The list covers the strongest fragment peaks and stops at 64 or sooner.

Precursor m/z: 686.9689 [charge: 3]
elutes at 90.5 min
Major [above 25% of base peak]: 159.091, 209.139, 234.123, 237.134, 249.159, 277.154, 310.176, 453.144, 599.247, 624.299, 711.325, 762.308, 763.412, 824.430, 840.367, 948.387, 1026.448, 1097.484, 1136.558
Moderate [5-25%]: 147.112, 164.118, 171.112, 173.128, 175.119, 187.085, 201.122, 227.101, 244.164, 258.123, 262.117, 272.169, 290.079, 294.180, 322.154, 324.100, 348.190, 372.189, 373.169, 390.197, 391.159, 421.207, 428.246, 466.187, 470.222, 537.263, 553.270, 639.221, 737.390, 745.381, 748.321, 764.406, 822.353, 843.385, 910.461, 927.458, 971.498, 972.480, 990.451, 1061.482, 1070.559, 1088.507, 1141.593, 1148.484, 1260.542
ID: NFEKDNYSIWYC[+57.0215]EYK
How sure: near certain
Other contenders: none close
Mods: carbamidomethylation on C12 | Monoisotopic mass: 2057.8829 Da | Error: +0.9 ppm | Explained intensity: 26% | Bond coverage: 8 of 14 | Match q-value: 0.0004 | Protein match: Elongation factor 1-gamma (MEDL_43328, A0A8S3TL22) | Position in protein: 300-314 | Species: Mytilus edulis | Observed mass: 2057.885 Da | Order not shown by the fragments: N1-F2, K4-N6, Y7-I9, C12-E13
Peak labels:
948.387	y6
159.091	W immonium
762.308	y5
599.247	y4
310.176	y2
234.123	a2
453.144	int. YC[+57.0215]E
147.112	y1
421.207	y3-18
373.169	int. EKD
748.321	b6
262.117	b2
466.187	y6-17^2+
391.159	b3
639.221	int. WYC[+57.0215]E

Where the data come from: The sample material stems from Mytilus edulis. The sample was digested using trypsin. Acquisition was done on Q Exactive.